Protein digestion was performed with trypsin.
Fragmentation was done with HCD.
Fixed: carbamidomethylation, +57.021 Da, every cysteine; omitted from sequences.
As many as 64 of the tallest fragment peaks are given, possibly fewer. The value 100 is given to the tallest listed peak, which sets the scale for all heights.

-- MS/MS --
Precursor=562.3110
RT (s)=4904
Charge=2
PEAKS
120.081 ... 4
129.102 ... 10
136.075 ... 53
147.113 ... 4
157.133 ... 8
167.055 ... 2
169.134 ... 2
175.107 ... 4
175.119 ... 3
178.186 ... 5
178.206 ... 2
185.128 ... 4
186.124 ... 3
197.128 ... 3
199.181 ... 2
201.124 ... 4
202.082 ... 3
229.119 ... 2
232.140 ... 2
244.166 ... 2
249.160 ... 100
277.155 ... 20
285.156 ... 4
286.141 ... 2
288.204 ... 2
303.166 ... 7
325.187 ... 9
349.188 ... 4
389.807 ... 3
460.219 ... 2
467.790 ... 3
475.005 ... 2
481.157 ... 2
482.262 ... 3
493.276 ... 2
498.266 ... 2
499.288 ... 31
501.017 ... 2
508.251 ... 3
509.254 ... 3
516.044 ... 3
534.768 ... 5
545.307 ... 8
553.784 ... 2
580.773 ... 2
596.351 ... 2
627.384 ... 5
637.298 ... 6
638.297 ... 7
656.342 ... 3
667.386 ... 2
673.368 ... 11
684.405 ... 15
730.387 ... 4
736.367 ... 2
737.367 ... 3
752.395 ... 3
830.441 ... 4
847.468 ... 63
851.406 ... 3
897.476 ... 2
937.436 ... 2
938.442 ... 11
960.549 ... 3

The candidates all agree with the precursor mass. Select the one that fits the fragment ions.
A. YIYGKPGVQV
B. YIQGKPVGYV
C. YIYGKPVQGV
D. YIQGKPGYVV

C (YIYGKPVQGV). Matched b and y ions per candidate: 6 for A, 3 for B, 8 for C and 3 for D.

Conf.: confident, 99%
Identified fragments: 175.107: y2 | 303.166: y3 | 499.288: y5 | 627.384: y6 | 684.405: y7 | 847.468: y8 | 960.549: y9 | 277.155: b2 | 285.156: y3-H2O | 286.141: y3-NH3 | 482.262: y5-NH3 | 830.441: y8-NH3 | 249.160: a2 | 169.134: int. PV-CO | 186.124: int. GK | 197.128: int. PV | 325.187: int. PVQ | 349.188: int. YGK | 136.075: Imm-Y